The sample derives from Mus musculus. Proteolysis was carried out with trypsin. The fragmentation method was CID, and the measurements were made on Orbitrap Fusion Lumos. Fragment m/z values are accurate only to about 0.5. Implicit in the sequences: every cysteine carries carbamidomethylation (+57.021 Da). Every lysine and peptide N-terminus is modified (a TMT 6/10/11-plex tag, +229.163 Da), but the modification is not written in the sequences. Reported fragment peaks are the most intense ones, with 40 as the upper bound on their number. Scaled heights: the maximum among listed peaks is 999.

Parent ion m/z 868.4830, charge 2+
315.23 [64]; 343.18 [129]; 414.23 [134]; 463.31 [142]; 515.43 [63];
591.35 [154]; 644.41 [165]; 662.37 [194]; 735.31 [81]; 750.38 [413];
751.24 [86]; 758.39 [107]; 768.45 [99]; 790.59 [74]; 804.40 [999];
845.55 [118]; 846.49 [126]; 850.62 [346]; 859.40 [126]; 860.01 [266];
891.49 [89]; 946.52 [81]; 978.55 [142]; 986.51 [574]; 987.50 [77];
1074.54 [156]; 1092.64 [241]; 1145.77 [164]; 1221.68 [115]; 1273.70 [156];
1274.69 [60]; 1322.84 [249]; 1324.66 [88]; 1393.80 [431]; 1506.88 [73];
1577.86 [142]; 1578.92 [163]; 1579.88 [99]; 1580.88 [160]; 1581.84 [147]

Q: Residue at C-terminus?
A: K, that is, lysine.

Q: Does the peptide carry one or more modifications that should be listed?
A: None.

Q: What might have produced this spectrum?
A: {"IATENSTQAQSK": 0.99}

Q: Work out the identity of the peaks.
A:
| m/z | ion |
|---|---|
| 1393.80 | y11+ |
| 1322.84 | y10+ |
| 1092.64 | y8+ |
| 662.37 | y4+ |
| 644.41 | b4+ |
| 1074.54 | b8+ |
| 1273.70 | b10+ |
| 591.35 | y3+ |
| 978.55 | y7+ |
| 463.31 | y2+ |
| 414.23 | b2+ |
| 343.18 | b1+ |
| 859.40 | parent-H2O++ |
| 845.55 | b6+ |
| 1221.68 | y9+ |
| 758.39 | b5+ |
| 891.49 | y6+ |
| 946.52 | b7+ |
| 790.59 | y5+ |
| 315.23 | a1+ |
| 515.43 | b3+ |
| 1274.69 | b10+ M+1 |